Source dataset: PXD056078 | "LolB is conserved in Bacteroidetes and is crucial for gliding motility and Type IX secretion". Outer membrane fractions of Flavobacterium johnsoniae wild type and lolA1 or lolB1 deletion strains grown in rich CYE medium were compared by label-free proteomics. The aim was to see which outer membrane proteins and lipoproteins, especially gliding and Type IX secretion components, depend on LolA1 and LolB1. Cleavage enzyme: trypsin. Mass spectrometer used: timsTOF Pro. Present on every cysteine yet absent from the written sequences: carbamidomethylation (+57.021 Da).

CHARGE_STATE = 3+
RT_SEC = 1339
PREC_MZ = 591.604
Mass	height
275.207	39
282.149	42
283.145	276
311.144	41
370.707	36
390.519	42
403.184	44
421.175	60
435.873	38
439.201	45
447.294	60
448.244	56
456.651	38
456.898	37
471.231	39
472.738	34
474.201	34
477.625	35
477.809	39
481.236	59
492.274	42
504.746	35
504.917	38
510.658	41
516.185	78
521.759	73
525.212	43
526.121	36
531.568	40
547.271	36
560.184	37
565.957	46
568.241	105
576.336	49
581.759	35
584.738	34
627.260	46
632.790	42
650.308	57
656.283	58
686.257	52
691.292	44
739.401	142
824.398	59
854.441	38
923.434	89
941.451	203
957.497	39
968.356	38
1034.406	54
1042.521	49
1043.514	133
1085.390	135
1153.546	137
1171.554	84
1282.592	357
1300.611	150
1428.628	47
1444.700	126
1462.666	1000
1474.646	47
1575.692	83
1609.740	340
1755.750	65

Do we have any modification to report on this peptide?
No modification to report.

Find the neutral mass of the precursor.
Result 1771.790 Da; calc: (m/z − 1.00728) × 3.

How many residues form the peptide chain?
It has 14 residues.

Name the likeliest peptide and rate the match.
YFYQETSDYETAKK (confidence 0.99)

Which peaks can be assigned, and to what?
275.207 = y2+, 447.294 = y4+, 576.336 = y5+, 739.401 = y6+, 854.441 = y7+, 941.451 = y8+, 471.231 = y8++, 1042.521 = y9+, 521.759 = y9++, 1171.554 = y10+, 650.308 = y11++, 1462.666 = y12+, 1609.740 = y13+, 311.144 = b2+, 474.201 = b3+, 1034.406 = b8+, 923.434 = y8-H2O+, 1153.546 = y10-H2O+, 1282.592 = y11-NH3+, 283.145 = a2+, 421.175 = int. YQE, 439.201 = int. FYQ, 568.241 = int. FYQE

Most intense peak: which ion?
That peak, m/z 1462.666, is y12+: the last 12 residues (YQETSDYETAKK), charge 1+.

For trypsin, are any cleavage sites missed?
The number of missed sites is 1: after K13.

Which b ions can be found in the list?
b2, b3 and b8.